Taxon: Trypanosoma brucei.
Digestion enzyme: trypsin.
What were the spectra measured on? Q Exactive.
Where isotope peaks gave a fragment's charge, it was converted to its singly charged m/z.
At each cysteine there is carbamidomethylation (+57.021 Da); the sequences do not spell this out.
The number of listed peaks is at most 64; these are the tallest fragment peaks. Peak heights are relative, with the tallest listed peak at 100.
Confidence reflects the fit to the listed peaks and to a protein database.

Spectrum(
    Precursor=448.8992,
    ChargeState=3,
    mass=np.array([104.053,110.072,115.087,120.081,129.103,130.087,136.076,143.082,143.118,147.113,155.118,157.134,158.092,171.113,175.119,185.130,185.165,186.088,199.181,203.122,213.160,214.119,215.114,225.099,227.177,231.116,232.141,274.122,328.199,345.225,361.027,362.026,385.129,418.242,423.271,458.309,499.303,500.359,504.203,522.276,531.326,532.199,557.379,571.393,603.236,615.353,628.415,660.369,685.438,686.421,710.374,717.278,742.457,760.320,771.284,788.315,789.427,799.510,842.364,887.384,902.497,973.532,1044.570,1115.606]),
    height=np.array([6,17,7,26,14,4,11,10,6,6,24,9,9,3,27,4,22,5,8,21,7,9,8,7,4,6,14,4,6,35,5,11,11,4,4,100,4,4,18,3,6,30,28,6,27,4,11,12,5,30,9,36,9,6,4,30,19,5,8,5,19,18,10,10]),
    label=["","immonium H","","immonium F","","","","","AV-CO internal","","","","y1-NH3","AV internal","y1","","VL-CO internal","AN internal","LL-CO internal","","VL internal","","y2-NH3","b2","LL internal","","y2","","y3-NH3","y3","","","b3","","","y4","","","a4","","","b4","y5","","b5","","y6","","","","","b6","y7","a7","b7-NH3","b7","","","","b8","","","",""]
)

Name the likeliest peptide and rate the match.
HSCFANAVLLGR (0.99)